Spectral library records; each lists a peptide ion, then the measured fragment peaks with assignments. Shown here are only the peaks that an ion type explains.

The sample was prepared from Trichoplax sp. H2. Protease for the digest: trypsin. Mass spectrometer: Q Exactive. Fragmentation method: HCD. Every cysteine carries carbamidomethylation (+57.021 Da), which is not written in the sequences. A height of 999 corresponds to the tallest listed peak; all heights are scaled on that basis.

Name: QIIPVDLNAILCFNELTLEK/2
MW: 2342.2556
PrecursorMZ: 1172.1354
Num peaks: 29
169.13 237 internal PV-CO
197.13 314 internal PV
214.15 828 a2+
224.14 258 b2-H2O+
225.12 81 b2-NH3+
242.15 999 b2+
276.15 76 y2+
310.21 73 internal IPV
312.15 500 internal PVD
337.22 281 b3-H2O+
355.23 404 b3+
389.24 84 y3+
425.24 179 internal IPVD
490.29 184 y4+
539.28 147 internal PVDLN
603.37 92 y5+
610.32 254 internal PVDLNA
947.52 121 b9-NH3+
993.52 111 y8+
995.01 95 y17++
995.52 195 y17++ isotope
1153.55 313 y9+
1163.62 104 p-NH3++
1266.64 513 y10+
1379.72 251 y11+
1450.77 128 y12+
1564.80 204 y13+
1677.88 115 y14+
1989.04 467 y17+
Assignment confidence: 0.99

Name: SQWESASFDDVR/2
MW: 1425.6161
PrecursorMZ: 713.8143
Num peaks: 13
101.07 124 imm. Q
120.08 293 imm. F
159.09 371 imm. W
175.12 327 y1+
199.07 158 b2-NH3+
216.10 999 b2+
274.19 640 y2+
389.21 121 y3+
738.34 229 y6+
809.38 146 y7+
896.41 411 y8+
1025.46 291 y9+
1211.53 346 y10+
Assignment confidence: 0.99

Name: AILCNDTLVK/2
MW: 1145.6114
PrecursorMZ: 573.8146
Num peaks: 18
84.08 40 imm. K-NH3
86.10 999 imm. L/I
129.10 72 y1-H2O+
130.09 40 y1-NH3+
147.11 137 y1+
157.13 839 a2+
185.13 290 b2+
185.16 91 internal LV-CO
213.16 30 internal LV
246.13 26 internal LC-CO
246.18 25 y2+
274.12 64 internal LC
359.26 26 y3+
481.75 22 y8++
689.38 103 y6+
849.41 183 y7+
901.45 21 b8+
962.49 163 y8+
Assignment confidence: 0.99